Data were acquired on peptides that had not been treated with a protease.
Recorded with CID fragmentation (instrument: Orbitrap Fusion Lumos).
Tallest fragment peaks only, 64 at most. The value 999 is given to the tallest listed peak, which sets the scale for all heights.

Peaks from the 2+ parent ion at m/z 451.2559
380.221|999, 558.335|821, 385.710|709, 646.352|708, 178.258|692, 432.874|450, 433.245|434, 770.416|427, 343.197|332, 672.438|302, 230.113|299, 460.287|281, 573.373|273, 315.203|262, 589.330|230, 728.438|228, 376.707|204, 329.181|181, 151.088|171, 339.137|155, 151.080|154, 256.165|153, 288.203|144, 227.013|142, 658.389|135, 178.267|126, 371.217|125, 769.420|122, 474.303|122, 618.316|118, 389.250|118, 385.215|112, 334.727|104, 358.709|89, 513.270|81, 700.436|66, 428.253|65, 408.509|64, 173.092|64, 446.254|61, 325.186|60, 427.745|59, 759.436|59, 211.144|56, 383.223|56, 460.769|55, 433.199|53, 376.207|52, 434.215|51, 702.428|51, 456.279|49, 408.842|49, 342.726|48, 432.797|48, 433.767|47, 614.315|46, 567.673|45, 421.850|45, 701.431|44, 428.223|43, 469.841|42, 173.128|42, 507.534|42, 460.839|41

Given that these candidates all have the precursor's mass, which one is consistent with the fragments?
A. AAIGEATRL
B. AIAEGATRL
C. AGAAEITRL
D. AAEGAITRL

Choose A, AAIGEATRL. b and y ions with a match: 12 for A, 10 for B, 7 for C and 9 for D.

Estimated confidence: fairly confident, 90%
Labelled peaks:
mz,ion
380.221,y7^2
385.710,b8^2
646.352,y6
770.416,b8
460.287,y4
589.330,y5
376.707,b8-H2O^2
256.165,b3
288.203,y2
371.217,y7-H2O^2
389.250,y3
513.270,b6
759.436,y7
614.315,b7